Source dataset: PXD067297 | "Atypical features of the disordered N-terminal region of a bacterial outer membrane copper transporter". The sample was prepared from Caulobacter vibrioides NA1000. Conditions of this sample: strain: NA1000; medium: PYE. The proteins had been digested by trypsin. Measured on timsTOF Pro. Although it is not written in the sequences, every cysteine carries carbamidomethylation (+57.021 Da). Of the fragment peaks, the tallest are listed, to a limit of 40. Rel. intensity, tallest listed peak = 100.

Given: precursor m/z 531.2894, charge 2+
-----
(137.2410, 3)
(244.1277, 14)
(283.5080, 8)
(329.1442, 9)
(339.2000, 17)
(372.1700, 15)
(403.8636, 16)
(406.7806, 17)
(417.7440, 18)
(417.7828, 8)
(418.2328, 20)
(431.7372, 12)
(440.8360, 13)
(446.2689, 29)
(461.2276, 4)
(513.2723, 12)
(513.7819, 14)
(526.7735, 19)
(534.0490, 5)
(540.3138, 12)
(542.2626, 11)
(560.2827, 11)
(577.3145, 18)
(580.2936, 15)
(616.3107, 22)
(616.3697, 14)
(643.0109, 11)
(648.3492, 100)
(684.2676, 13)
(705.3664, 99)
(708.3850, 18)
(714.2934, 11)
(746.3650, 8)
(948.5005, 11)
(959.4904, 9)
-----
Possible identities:
- LDKGAMLSAR - near certain, 99%
Modifications: none | Theoretical neutral mass: 1060.5699 Da | Precursor error: -5.3 ppm | Intensity explained: 51% | Protein: beta-N-acetylhexosaminidase (CCNA_00456, A0A0H3C3S4) | Location: 654-663 | Protein's organism: Caulobacter vibrioides | Precursor neutral mass: 1060.564 Da | Order taken from the database: D2-K3, L7-R10
Peak labels: 446.2689 [y4], 577.3145 [y5], 648.3492 [y6], 705.3664 [y7], 948.5005 [y9], 616.3107 [b6], 560.2827 [y5-NH3], 339.2000 [b3-H2O], 244.1277 [internal DK]